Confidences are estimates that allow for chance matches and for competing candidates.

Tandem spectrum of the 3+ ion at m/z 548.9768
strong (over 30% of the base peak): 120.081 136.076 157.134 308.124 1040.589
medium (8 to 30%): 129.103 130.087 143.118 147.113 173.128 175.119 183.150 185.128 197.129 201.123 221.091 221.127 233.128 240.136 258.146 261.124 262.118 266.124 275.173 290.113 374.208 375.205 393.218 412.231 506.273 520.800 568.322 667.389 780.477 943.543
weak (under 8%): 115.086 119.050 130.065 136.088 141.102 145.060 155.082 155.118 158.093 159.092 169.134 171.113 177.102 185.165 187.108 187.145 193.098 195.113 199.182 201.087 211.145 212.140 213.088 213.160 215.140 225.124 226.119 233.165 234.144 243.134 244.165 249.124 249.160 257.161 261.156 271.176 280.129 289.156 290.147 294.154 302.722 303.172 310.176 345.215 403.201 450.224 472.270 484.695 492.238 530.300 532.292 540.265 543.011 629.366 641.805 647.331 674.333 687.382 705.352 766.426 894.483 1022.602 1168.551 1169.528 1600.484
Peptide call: ALYGSIPYLVGVHQK, probability 99%
PTMs: none
Molecular formula: C78H121N19O20
Precursor mass error: +3.1 ppm
Matched intensity: 63%
Backbone bonds with an ion: 10 of 14
Source protein: Glycoside hydrolase family 31 N-terminal domain-containing protein (aagr-4, O17352)
Protein positions: 245-259
Taxon: Caenorhabditis elegans
Neutral mass: 1643.909 Da
Specificity: one end was not made by the enzyme
Assignments: [(147.113, "y1"), (275.173, "y2"), (412.231, "y3"), (568.322, "y5"), (667.389, "y6"), (780.477, "y7"), (943.543, "y8"), (472.270, "y8^2"), (1040.589, "y9"), (520.800, "y9^2"), (185.128, "b2"), (492.238, "b5"), (129.103, "y1-H2O"), (130.087, "y1-NH3"), (257.161, "y2-H2O"), (258.146, "y2-NH3"), (157.134, "a2"), (145.060, "int GS"), (173.128, "int SI-CO"), (183.150, "int IP-CO"), (185.165, "int LV-CO"), (193.098, "int YG-CO"), (201.123, "int SI"), (211.145, "int IP"), (213.160, "int LV"), (221.091, "int YG"), (233.128, "int PY-CO"), (261.124, "int PY"), (266.124, "int HQ"), (290.113, "int YGS-H2O"), (294.154, "int GVH"), (308.124, "int YGS"), (374.208, "int IPY"), (530.300, "int PYLVG"), (629.366, "int PYLVGV"), (136.076, "immonium Y")]

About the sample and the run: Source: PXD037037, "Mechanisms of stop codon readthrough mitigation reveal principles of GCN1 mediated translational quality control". Species in the dataset: Caenorhabditis elegans and Homo sapiens. Cleavage enzyme: trypsin. Fragment spectra were generated by HCD and measured on Q Exactive HF.